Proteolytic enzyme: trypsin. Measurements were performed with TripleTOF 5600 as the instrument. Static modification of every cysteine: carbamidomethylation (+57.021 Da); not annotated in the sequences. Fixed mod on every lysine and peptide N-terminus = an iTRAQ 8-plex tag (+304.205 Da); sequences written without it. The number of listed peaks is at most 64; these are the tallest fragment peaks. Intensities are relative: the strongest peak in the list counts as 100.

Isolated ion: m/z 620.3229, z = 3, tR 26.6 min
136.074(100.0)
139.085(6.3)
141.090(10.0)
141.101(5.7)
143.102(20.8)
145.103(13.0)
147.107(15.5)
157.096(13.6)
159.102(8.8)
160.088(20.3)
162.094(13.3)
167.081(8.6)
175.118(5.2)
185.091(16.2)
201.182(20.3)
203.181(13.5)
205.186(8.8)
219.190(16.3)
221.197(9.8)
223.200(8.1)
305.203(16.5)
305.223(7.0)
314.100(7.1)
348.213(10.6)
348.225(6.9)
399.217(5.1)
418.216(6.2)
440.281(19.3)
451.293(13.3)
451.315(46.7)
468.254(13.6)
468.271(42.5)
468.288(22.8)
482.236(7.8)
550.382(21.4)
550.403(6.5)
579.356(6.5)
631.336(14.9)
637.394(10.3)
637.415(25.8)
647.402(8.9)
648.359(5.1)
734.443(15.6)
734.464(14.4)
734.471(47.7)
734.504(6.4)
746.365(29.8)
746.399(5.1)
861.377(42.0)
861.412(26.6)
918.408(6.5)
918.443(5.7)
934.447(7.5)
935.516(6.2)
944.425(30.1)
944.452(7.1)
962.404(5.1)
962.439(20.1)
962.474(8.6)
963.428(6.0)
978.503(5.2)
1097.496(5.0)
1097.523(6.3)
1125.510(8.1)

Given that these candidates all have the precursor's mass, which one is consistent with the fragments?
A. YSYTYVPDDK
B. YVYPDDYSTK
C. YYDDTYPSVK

C, namely YYDDTYPSVK.

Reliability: secure, 99%
Ion assignments: 451.315 (y1); 550.382 (y2); 637.415 (y3); 734.471 (y4); 468.271 (b1); 631.336 (b2); 746.365 (b3); 861.377 (b4); 962.439 (b5); 1125.510 (b6); 944.425 (b5-H2O); 440.281 (a1); 1097.496 (a6); 157.096 (PS-CO internal); 167.081 (PS-H2O internal); 185.091 (PS internal); 136.074 (Imm-Y)